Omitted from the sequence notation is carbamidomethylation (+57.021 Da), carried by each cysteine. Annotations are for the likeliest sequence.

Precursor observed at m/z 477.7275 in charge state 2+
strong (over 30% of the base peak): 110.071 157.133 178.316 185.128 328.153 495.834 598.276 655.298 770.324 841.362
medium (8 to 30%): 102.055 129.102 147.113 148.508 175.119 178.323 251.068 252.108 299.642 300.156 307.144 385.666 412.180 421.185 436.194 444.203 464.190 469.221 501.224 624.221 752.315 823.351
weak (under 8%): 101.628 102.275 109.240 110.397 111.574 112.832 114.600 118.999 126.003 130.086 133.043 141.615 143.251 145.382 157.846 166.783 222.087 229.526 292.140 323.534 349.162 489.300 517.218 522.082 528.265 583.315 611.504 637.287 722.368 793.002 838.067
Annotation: H immonium = 110.071, y1-H2O = 129.102, y1-NH3 = 130.086, C(cam) immonium = 133.043, y1 = 147.113, a2 = 157.133, b2 = 185.128, int PGH = 292.140, y5++ = 299.642, b3 = 300.156, y2 = 307.144, y6++ = 328.153, int GPGH = 349.162, y7++ = 385.666, y8-H2O++ = 412.180, y8++ = 421.185, y3 = 444.203, y4 = 501.224, y5 = 598.276, y6 = 655.298, y7-H2O = 752.315, y7 = 770.324, y8-H2O = 823.351, y8 = 841.362
Proposed sequence: LADGPGHCK
Confidence in the match: 99%
Could also be: n/a
Calculated monoisotopic mass: 953.4389 Da; Share of listed intensity explained: 62%; Backbone bonds with an ion: 8 of 8; Protein match: CD5 antigen-like (CD5L, O43866); Position in protein: 140-148; Protein's organism: Homo sapiens; Measured neutral mass: 953.440 Da

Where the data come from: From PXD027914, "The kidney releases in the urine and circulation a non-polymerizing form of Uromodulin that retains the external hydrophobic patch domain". organism=Homo sapiens. Sample conditions: method: Orbitrap Fusion Lumos, trypsin digest, EThcD. enzyme=trypsin. Method used for fragmentation: HCD.